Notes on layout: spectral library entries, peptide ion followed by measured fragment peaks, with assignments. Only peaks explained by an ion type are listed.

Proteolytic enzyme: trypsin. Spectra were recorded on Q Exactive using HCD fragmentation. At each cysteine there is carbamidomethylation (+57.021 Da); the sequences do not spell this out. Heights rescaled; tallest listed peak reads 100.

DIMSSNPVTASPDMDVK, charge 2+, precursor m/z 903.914
129.102 31 y_1-H2O
130.086 16 y_1-NH3
147.113 34 y_1
169.134 30 int PV-CO
197.129 17 int PV
201.123 98 a_2
219.079 19 int MS
229.118 100 b_2
246.180 33 y_2
280.166 12 int PVT-H2O
298.177 20 int PVT
360.156 30 b_3
361.207 17 y_3
429.180 18 b_4-H2O
447.191 17 b_4
456.248 11 int PVTAS
459.155 39 int PDMD
492.246 19 y_4
704.328 86 y_6
791.362 52 y_7
862.402 30 y_8
963.449 72 y_9
1062.513 20 y_10
1141.542 10 y_11-H2O
1159.562 99 y_11
1273.609 10 y_12
1274.622 11 y_12 isotope
Match confidence: very strong

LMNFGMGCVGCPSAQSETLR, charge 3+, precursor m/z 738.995
120.081 14 imm(F)
129.102 13 int VG-CO
133.043 13 imm(C(cam))
157.097 12 int VG
167.082 6 int PS-H2O
175.119 16 y_1
185.092 11 int PS
187.144 6 int TL-CO
190.063 5 int GC-CO
215.139 6 int TL
217.137 17 a_2
218.060 10 int GC
245.132 8 b_2
262.119 5 int NF
288.203 5 y_2
359.175 12 b_3
389.250 7 y_3
494.757 12 y_9^2+
518.297 6 y_4
594.284 7 y_11-H2O^2+
605.326 26 y_5
733.385 20 y_6
804.424 21 y_7
891.447 33 y_8
970.493 9 y_9-H2O
971.476 11 y_9-NH3
988.506 100 y_9
1148.534 6 y_10
1205.560 13 y_11
Match confidence: very strong